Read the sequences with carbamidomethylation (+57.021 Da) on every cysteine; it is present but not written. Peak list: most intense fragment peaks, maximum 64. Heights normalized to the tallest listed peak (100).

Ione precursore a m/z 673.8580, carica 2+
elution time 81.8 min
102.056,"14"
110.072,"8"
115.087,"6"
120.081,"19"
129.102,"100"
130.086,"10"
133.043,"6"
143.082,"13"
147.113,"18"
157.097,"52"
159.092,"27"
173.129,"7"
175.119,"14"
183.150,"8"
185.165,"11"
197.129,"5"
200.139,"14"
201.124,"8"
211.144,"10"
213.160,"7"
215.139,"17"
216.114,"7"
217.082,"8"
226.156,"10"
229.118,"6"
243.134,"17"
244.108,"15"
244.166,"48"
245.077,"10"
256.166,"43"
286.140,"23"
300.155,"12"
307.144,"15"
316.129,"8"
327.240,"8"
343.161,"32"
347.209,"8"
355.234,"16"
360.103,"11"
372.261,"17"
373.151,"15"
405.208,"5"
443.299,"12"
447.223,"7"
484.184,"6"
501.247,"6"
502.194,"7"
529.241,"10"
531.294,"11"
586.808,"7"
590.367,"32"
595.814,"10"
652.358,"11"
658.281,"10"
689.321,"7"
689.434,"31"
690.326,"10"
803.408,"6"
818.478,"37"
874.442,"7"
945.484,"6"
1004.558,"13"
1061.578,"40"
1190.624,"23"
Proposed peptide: (+43.01)-LEGWEVFAKPK
Assignment confidence: 99%
PTMs: carbamylation on the N-terminus | Error: -1.2 ppm | Explained intensity: 71% | Bond coverage: 10 of 10 | Taxon: Homo sapiens | Measured neutral mass: 1345.701 Da
Peak assignments:
102.056,"14" [imm E]
110.072,"8" [unassigned]
115.087,"6" [unassigned]
120.081,"19" [imm F]
129.102,"100" [a1]
130.086,"10" [y1-17]
133.043,"6" [unassigned]
143.082,"13" [unassigned]
147.113,"18" [y1]
157.097,"52" [b1]
159.092,"27" [imm W]
173.129,"7" [unassigned]
175.119,"14" [unassigned]
183.150,"8" [unassigned]
185.165,"11" [unassigned]
197.129,"5" [unassigned]
200.139,"14" [AK internal]
201.124,"8" [EV-28 internal]
211.144,"10" [unassigned]
213.160,"7" [unassigned]
215.139,"17" [unassigned]
216.114,"7" [GW-28 internal]
217.082,"8" [unassigned]
226.156,"10" [y2-18]
229.118,"6" [EV internal]
243.134,"17" [unassigned]
244.108,"15" [GW internal]
244.166,"48" [y2]
245.077,"10" [unassigned]
256.166,"43" [unassigned]
286.140,"23" [b2]
300.155,"12" [unassigned]
307.144,"15" [unassigned]
316.129,"8" [WE internal]
327.240,"8" [unassigned]
343.161,"32" [b3]
347.209,"8" [FAK internal]
355.234,"16" [y3-17]
360.103,"11" [unassigned]
372.261,"17" [y3]
373.151,"15" [EGW internal]
405.208,"5" [unassigned]
443.299,"12" [y4]
447.223,"7" [EVFA internal]
484.184,"6" [unassigned]
501.247,"6" [a4]
502.194,"7" [EGWE internal]
529.241,"10" [b4]
531.294,"11" [y9(2+)]
586.808,"7" [y10-18(2+)]
590.367,"32" [y5]
595.814,"10" [y10(2+)]
652.358,"11" [unassigned]
658.281,"10" [b5]
689.321,"7" [unassigned]
689.434,"31" [y6]
690.326,"10" [unassigned]
803.408,"6" [unassigned]
818.478,"37" [y7]
874.442,"7" [unassigned]
945.484,"6" [unassigned]
1004.558,"13" [y8]
1061.578,"40" [y9]
1190.624,"23" [y10]

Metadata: The sample analysed here came from Homo sapiens. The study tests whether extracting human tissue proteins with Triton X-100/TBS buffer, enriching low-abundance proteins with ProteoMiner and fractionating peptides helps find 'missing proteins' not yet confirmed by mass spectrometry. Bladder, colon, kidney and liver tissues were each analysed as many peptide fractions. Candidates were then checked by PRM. Experimental condition: material: kidney tissue; method: LC-MS/MS, Q Exactive HF. Digestion: trypsin. Peptides were fragmented with HCD.